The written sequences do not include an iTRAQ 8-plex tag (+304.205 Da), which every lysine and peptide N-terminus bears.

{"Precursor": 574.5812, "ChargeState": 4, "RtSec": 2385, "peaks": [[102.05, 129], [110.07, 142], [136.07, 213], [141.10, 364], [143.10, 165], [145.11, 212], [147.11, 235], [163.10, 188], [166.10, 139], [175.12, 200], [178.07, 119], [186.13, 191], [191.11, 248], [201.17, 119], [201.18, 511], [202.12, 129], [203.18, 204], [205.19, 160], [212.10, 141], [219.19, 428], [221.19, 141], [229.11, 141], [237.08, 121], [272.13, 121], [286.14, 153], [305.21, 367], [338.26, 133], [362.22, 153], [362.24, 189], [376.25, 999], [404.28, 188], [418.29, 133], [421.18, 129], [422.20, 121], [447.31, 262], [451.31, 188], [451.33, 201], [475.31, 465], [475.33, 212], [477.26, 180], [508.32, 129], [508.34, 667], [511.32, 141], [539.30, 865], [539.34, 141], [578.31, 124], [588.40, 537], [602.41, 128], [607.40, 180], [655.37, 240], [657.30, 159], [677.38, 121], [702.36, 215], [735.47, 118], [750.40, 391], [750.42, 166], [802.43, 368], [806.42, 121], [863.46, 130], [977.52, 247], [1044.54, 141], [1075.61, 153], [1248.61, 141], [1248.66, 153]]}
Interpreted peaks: imm. E at 102.05; imm. Y at 136.07; cleaved tag at 305.21; b1 at 376.25; y1 at 451.31; y2 at 508.34; a2 at 511.32; b2 at 539.30; y3 at 607.40; b4 at 750.40; b6 at 977.52; b9 at 1248.66
Peptide call: AYPNINVGDIVEVVGK
Certainty: high
Explained intensity: 31%; Bonds covered: 8 of 15; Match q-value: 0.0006; Species: Thermococcus eurythermalis; Neutral mass: 2294.296 Da

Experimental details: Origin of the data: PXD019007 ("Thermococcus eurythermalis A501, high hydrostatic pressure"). The sample under study is from Thermococcus eurythermalis. Quantitative proteomics of the hyperthermophilic, piezophilic archaeon Thermococcus eurythermalis A501 under extreme stresses, here high hydrostatic pressure. Cells grown at 40 MPa (at 85°C and 95°C) were compared with the optimal condition (85°C, pH 7, 2.3% NaCl, 10 MPa), using quadruplicate cultures and 8-plex iTRAQ labelling. Experimental condition: strain: A501; material: cells; medium: Thermococcales rich medium; genome: CP008887-CP008888. The proteins underwent trypsin digestion. The spectra were recorded on TripleTOF 5600.